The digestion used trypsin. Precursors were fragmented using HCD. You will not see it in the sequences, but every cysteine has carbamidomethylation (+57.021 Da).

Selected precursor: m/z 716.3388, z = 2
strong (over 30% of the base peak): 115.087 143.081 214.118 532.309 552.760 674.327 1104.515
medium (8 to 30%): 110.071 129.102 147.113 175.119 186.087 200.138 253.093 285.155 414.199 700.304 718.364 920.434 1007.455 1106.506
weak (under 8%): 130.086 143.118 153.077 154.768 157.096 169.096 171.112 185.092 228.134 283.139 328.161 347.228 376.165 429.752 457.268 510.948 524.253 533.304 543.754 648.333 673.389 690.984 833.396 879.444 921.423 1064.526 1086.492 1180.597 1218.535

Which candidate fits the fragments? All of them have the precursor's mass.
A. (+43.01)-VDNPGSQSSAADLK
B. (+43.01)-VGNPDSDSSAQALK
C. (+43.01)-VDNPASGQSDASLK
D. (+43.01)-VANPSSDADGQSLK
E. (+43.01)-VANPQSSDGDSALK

Best fit: D
Match counts for b and y ions: 2 for A, 2 for B, 3 for C, 12 for D and 8 for E.

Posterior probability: 99%
Fragment assignments:
mz,ion
1104.52,y11
143.08,b1
115.09,a1
552.76,y11++
532.31,y5
214.12,b2
920.43,y9
1007.46,y10
129.10,y1-H2O
186.09,int AN
718.36,y7
147.11,y1
328.16,b3
833.40,y8
185.09,int PS
347.23,y3
130.09,y1-NH3
157.10,int PS-CO
543.75,y11-H2O++
283.14,int ANP